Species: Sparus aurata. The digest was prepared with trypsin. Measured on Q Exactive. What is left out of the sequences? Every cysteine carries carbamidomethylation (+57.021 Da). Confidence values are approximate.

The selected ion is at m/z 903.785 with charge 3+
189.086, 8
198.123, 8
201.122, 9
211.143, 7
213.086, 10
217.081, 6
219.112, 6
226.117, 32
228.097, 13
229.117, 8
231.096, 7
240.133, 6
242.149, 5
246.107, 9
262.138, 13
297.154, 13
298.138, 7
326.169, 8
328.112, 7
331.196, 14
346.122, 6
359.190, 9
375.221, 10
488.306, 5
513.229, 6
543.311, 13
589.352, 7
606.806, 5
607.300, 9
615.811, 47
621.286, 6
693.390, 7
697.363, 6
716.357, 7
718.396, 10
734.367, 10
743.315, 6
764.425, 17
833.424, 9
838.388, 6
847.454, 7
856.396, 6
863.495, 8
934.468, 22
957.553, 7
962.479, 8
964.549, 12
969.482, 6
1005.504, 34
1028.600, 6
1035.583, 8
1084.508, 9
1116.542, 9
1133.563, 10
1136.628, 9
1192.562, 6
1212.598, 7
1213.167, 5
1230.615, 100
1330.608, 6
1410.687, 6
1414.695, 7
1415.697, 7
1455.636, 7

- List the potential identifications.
  STGIFDLLDTESSLPQATDETLLDK
P(correct): 0.99

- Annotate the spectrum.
  b2+ (189.086), int(PQ-CO) (198.123), int(SL) (201.122), int(LP) (211.143), int(TE-H2O) (213.086), int(DT) (217.081), int(PQ) (226.117), b3-H2O+ (228.097), int(DL) (229.117), int(TE) (231.096), b3+ (246.107), y2+ (262.138), int(PQA) (297.154), int(DTE-H2O) (328.112), a4+ (331.196), int(DTE) (346.122), b4+ (359.190), y3+ (375.221), y4+ (488.306), int(PQATD) (513.229), y5+ (589.352), y11-H2O++ (606.806), y11-NH3++ (607.300), y11++ (615.811), b6+ (621.286), b7-H2O+ (716.357), y6+ (718.396), b7+ (734.367), y7+ (833.424), b8+ (847.454), y8+ (934.468), b9+ (962.479), y9+ (1005.504), y10-NH3+ (1116.542), y10+ (1133.563), b11+ (1192.562), y11-H2O+ (1212.598), y11+ (1230.615)

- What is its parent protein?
  Uncharacterized protein (myo9b, A0A671YW49), residues 563 to 587.

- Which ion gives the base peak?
  m/z 1230.615: y11+, the last 11 residues (PQATDETLLDK), charge 1+.

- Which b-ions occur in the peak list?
  b2, b3, b4, b6, b7, b8, b9 and b11.

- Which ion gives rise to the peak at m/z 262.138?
  The peak at m/z 262.138 is y2+: the last 2 residues (DK), charge 1+.